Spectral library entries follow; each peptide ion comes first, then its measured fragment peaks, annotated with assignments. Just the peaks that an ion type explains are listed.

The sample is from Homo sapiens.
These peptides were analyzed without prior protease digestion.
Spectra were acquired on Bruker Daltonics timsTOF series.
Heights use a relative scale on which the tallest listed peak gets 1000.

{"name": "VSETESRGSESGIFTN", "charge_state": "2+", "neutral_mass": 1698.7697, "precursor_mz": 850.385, "mz_values": [234.105, 381.173, 534.245, 551.278, 603.757, 638.311, 724.836, 733.845, 767.346, 775.356, 789.366, 846.406, 894.377, 911.410, 915.416, 933.443, 1062.464, 1149.490, 1154.553, 1206.517, 1291.595, 1301.570, 1319.600, 1384.615, 1449.638, 1466.658, 1467.661, 1513.672, 1550.703, 1567.686, 1699.770], "intensity_values": [27, 331, 41, 66, 88, 134, 20, 51, 104, 72, 59, 74, 24, 98, 22, 92, 202, 163, 91, 120, 176, 50, 860, 52, 114, 207, 230, 27, 136, 514, 1000], "ion": ["y2", "y3", "y10(2+)", "y5", "b12(2+)", "y6", "b14-H2O(2+)", "b14(2+)", "y7", "b15-H2O(2+)", "b7", "b8", "y9-NH3", "y9", "b9-H2O", "b9", "b10", "b11", "y11", "b12", "a13", "b13-H2O", "b13", "y13", "b14-NH3", "b14", "b14 M+1", "y14", "b15-NH3", "b15", "p"]}
Reliability: 0.99

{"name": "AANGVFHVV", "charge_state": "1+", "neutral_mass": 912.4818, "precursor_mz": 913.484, "mz_values": [285.130, 314.148, 354.208, 384.202, 396.189, 413.205, 418.208, 483.267, 501.275, 543.250, 560.278, 600.338, 657.363, 669.341, 679.324, 680.299, 697.338, 768.413, 771.402, 778.384, 779.385, 796.405, 842.455, 895.453, 896.461], "intensity_values": [71, 27, 203, 129, 48, 103, 23, 50, 312, 84, 84, 41, 92, 549, 33, 104, 1000, 288, 117, 33, 119, 940, 56, 89, 156], "ion": ["internal-FH", "b4", "y3", "internal-VFH", "b5-NH3", "b5", "internal-NGVF", "y4-H2O", "y4", "b6-NH3", "b6", "y5", "y6", "a7", "b7-H2O", "b7-NH3", "b7", "a8", "y7", "b8-H2O", "b8-NH3", "b8", "y8", "p-H2O", "p-NH3"]}
Reliability: 0.99

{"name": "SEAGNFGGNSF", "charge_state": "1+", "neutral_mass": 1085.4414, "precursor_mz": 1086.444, "mz_values": [390.169, 442.152, 459.185, 463.190, 481.198, 578.247, 588.236, 589.220, 606.244, 610.253, 611.243, 628.263, 629.257, 645.252, 646.247, 692.287, 702.279, 703.261, 720.294, 742.307, 781.326, 799.330, 816.327, 817.307, 834.334, 852.362, 853.347, 870.366, 903.362, 904.336, 921.365, 1068.427, 1069.423], "intensity_values": [80, 356, 136, 151, 246, 217, 181, 471, 699, 73, 304, 694, 91, 117, 318, 86, 106, 234, 288, 188, 129, 393, 89, 295, 479, 73, 183, 611, 164, 461, 623, 375, 1000], "ion": ["internal-AGNF", "b5-NH3", "b5", "y5-H2O", "y5", "a6", "b6-H2O", "b6-NH3", "b6", "y6-H2O", "y6-NH3", "y6", "y6 M+1", "b7-H2O", "b7-NH3", "a8", "b8-H2O", "b8-NH3", "b8", "y7", "y8-H2O", "y8", "b9-H2O", "b9-NH3", "b9", "y9-H2O", "y9-NH3", "y9", "b10-H2O", "b10-NH3", "b10", "p-H2O", "p-NH3"]}
Reliability: 0.99